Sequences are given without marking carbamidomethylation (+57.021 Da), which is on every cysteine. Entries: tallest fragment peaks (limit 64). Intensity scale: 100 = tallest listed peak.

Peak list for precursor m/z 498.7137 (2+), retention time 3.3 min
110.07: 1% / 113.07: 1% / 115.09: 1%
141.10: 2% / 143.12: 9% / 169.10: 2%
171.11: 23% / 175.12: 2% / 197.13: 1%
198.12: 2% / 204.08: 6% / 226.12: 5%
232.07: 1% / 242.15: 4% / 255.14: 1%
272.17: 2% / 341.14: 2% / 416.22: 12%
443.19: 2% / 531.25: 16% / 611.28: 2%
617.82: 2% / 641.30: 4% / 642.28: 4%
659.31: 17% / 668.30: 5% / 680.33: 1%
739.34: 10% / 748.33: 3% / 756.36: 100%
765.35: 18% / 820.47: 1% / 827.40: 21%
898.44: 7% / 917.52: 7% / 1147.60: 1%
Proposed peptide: CAPGYTGDR
Certainty: 90%
Modifications: only the fixed ones
Formula: C40H61N13O15S
Calculated monoisotopic mass: 995.4131 Da
Mass error: -0.2 ppm
Explained intensity: 12%
Backbone bonds with an ion: 4 of 8
Measured neutral mass: 995.413 Da
Fragment ions:
  175.12 y1+
  611.28 y5+
  668.30 y6+
  765.35 y7+
  232.07 b2+
  748.33 y7-NH3+
  204.08 a2+

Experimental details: Proteins were cut into peptides with trypsin. MS instrument: Orbitrap Fusion Lumos.